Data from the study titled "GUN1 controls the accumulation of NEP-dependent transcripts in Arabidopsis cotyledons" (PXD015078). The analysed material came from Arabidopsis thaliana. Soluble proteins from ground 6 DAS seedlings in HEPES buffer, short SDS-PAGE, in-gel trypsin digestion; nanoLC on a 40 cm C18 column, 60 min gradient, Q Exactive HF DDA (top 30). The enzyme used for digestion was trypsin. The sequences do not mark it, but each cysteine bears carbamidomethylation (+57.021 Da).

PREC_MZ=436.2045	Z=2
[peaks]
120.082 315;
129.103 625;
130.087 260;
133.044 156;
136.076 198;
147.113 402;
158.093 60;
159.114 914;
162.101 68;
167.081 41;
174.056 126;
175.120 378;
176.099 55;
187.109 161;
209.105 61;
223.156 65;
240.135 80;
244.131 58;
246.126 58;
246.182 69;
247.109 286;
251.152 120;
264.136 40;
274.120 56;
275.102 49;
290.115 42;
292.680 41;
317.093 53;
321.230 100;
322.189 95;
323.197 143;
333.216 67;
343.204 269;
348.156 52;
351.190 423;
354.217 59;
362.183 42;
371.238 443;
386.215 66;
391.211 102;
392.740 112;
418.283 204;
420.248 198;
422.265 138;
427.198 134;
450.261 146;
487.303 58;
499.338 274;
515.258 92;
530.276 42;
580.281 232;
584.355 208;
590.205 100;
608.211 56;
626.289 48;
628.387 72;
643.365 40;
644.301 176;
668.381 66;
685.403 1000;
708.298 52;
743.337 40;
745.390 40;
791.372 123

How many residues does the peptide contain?
7 amino acid residues.

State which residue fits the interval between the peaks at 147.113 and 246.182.
The peaks are 99.069 apart, matching valine (V) with residue mass 99.068.

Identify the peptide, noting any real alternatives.
QYCSSVK (very high)

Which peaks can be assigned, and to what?
129.103,y1-H2O
130.087,y1-NH3
133.044,Imm-C(cam)
136.076,Imm-Y
147.113,y1
246.182,y2
264.136,a2
274.120,b2-H2O
275.102,b2-NH3
333.216,y3
420.248,y4
427.198,prec-H2O++
580.281,y5
608.211,b5-H2O
743.337,y6

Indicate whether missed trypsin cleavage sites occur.
The peptide contains none.